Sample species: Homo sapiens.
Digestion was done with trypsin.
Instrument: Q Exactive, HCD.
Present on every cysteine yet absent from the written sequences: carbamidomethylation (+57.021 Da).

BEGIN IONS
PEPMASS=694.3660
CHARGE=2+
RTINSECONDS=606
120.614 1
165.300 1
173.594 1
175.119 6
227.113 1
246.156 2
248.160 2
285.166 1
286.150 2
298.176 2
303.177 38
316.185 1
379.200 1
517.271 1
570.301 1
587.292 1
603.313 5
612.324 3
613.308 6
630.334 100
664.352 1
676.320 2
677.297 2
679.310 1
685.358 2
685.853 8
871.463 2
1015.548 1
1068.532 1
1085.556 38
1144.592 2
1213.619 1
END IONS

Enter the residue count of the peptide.
Number of residues: 11.

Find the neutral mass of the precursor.
(m/z − 1.00728) × 2 = 1386.717 Da.

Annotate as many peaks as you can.
ion	m/z
y2	303.177
b9	1085.556
precursor-NH3(2+)	685.853
y1	175.119
y9	1144.592
b7	871.463
y2-NH3	286.150
precursor-H2O(2+)	685.358
b9-NH3	1068.532
b2-NH3	227.113
b10	1213.619
y4	517.271
y8	1015.548
y2-H2O	285.166

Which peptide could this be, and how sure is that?
SRELQKEVDQR
How sure: high

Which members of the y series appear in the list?
y1, y2, y4, y8 and y9.

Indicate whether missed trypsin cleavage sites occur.
2 found, after R2 and K6.

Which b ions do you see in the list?
b7, b9 and b10.